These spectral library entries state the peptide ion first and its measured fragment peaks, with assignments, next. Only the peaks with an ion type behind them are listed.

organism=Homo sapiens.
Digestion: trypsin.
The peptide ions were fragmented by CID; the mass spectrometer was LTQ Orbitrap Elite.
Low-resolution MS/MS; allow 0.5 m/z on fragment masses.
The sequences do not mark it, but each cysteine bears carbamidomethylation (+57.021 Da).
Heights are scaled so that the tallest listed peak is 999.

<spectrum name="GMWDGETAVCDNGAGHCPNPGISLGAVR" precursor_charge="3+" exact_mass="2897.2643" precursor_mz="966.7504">
<moz>547.21 602.40 676.30 718.04 759.24 782.22 839.34 848.36 869.53 870.64 896.51 898.42 904.42 929.39 976.68 1015.56 1026.21 1061.84 1080.60 1081.73 1089.56 1112.35 1139.93 1149.26 1176.89 1196.30 1205.29 1253.92 1262.74 1464.56</moz>
<RelativeIntensity>47 66 98 131 47 83 198 121 190 117 90 299 539 125 212 157 732 468 222 76 67 999 57 80 306 109 888 106 494 55</RelativeIntensity>
<assignment>"b5" "y6" "b6" "y14²⁺" "b7-H2O" "y16²⁺" "y17²⁺" "b8" "y9" "y9 iso1" "y18²⁺" "y26-H2O³⁺ or y26-NH3³⁺" "y26³⁺" "b9-H2O" "y19²⁺" "b19²⁺" "y20²⁺" "y21²⁺" "y11" "y11 iso1" "b10-H2O" "y22²⁺" "b22-H2O²⁺" "b22²⁺" "y23²⁺" "y24-H2O²⁺" "y24²⁺" "y25-H2O²⁺ or y25-NH3²⁺" "y25²⁺" "b14"</assignment>
</spectrum>
Confidence: 99%

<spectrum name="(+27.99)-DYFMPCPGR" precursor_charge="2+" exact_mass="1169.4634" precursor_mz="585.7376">
<moz>175.09 307.12 312.21 329.17 426.20 454.14 455.23 489.27 514.28 717.42</moz>
<RelativeIntensity>28 58 201 190 62 999 39 65 33 149</RelativeIntensity>
<assignment>"y1" "b2" "y3-NH3" "y3" "a3" "b3" "b3 iso1" "y4" "y8²⁺" "y6"</assignment>
</spectrum>
Confidence: 90%